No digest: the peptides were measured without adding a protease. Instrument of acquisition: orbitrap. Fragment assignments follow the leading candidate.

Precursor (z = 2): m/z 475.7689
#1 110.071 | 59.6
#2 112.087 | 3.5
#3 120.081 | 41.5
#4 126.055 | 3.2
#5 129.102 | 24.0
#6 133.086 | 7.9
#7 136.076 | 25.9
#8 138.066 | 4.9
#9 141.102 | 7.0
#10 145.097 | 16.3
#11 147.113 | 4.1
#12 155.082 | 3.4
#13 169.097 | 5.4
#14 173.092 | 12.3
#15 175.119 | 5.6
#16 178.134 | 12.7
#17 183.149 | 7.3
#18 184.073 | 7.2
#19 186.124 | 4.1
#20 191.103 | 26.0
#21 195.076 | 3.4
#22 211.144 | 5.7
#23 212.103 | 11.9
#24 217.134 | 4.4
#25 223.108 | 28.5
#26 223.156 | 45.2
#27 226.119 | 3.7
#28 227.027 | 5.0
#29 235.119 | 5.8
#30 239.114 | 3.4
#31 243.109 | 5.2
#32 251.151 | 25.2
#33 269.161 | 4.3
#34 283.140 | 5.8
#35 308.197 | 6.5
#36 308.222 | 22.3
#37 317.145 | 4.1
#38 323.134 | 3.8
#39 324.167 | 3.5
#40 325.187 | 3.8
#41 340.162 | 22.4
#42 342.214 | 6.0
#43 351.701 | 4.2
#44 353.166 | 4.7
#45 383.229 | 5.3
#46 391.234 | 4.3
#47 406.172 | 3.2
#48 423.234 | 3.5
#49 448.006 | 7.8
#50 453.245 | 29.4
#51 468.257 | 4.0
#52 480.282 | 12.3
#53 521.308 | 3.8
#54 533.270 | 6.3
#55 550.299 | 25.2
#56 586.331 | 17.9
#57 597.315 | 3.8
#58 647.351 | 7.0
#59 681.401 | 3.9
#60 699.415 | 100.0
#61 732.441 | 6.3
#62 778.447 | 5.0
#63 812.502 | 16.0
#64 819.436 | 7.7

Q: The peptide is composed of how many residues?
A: Length: 9 residues.

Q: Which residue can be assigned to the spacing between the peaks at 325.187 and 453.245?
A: The peaks are 128.058 apart, matching glutamine (Q) with residue mass 128.059.

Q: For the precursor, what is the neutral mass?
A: From (m/z − 1.00728) × 2 we get 949.523 Da.

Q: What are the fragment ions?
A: 453.245 b4, 191.103 y2, 550.299 b5, 480.282 y5-18, 173.092 y2-18, 819.436 y8-18, 183.149 a2, 647.351 b6, 533.270 b5-17, 211.144 b2, 383.229 y4-18, 325.187 b3

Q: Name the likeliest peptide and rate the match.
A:
1) IPNQPPLTA (0.99)

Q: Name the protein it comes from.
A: Lipoma-preferred partner (LPP, Q93052), residues 166 to 174.

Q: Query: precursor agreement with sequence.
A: Computed m/z 475.7689, giving 0.0 ppm error.

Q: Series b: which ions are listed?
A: b2, b3, b4, b5 and b6.